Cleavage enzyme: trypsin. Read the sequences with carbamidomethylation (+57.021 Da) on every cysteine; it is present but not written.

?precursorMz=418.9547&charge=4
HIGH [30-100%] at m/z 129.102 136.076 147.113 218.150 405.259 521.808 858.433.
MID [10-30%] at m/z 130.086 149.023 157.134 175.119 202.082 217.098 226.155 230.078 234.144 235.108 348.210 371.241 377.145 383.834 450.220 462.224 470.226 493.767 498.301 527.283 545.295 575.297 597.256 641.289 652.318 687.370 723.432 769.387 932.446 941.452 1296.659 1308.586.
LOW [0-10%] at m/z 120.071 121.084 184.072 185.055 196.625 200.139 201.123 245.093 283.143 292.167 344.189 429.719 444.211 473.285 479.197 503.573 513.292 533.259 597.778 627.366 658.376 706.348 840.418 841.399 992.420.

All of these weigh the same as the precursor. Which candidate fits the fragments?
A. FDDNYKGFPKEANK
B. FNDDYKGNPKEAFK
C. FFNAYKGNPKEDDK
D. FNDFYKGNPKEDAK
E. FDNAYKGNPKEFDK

D; FNDFYKGNPKEDAK.

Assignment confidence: very high, 99%
Fragment annotation: y1-18 129.102; y1-17 130.086; Imm-Y 136.076; y1 147.113; y2-18 200.139; y2-17 201.123; y2 218.150; b2-17 245.093; y6^2 344.189; b3 377.145; y8^2 429.719; y4-18 444.211; y4 462.224; int. PKED 470.226; y9^2 493.767; y10^2 575.297; b10-17^2 597.778; y6 687.370; y12^2 706.348; y8-18 840.418; y8-17 841.399; y8 858.433; y11 1296.659